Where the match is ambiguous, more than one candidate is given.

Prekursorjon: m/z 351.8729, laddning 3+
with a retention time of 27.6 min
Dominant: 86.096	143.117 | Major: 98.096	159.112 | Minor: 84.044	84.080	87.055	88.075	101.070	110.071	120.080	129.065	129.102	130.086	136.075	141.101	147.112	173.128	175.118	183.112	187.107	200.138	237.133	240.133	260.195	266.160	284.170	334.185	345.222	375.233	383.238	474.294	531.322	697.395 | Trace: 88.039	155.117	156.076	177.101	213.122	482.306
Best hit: [+57.0215]-LSVSQVVHK
Assignment confidence: 70%
Identified fragments: y1 147.112; y2 284.170; y3 383.238; y4 482.306; y6 697.395; y1-18 129.102; y1-17 130.086; y2-18 266.160; b2-18 240.133; a1 143.117; int(SV-28) 159.112; int(SV) 187.107; int(VH) 237.133; Imm-Q-17 84.044; Imm-K-17 84.080; Imm-L/I 86.096; Imm-Q 101.070; Imm-H 110.071

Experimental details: Cleaved with trypsin. MS2 fragmentation method: HCD.